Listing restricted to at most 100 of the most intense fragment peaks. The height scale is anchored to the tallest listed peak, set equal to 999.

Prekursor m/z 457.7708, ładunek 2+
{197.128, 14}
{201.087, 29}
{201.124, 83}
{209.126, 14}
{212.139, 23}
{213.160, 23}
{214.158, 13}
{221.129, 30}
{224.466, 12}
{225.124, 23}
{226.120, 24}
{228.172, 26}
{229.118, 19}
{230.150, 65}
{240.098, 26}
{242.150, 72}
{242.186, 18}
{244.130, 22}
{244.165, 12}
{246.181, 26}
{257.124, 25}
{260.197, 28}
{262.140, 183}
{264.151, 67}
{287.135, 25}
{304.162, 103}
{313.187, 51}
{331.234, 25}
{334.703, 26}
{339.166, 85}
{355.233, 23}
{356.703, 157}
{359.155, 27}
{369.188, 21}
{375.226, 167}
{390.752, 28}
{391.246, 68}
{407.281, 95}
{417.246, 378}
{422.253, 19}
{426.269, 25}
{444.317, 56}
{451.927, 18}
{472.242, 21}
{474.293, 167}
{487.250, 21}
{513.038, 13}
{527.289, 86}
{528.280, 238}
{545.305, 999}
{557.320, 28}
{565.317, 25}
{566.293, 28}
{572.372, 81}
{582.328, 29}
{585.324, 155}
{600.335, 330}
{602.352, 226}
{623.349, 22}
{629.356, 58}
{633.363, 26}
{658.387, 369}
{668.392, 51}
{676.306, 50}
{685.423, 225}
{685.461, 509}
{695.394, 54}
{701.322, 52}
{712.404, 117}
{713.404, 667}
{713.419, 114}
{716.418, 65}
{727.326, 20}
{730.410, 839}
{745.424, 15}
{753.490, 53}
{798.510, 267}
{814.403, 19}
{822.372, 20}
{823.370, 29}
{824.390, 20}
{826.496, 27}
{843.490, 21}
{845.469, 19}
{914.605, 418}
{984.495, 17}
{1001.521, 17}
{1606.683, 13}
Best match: ALQQVLDK (prob. 0.99)
Chemical formula: C40H71N11O13
Calculated mass: 913.5233 Da
Bonds covered: 6 of 7
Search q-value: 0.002
Peak labels: y2-H2O at 244.130, y2 at 262.140, b3 at 313.187, y6-H2O++ at 356.703, y3 at 375.226, y7++ at 422.253, y4 at 474.293, y5-NH3 at 585.324, y5 at 602.352, y6-H2O at 712.404, y6 at 730.410, y7 at 843.490

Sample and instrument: The origin of the sample is Verticillium dahliae JR2. Conditions of this sample: strain: JR2; material: mycelium; medium: potato dextrose medium; time: 72 h growth; extract: GFP-Trap affinity pull-down. For digestion, trypsin was used. MS/MS acquired on Q Exactive HF. The peak lists were processed by MaxQuant, which moves fragments of known charge to their 1+ m/z.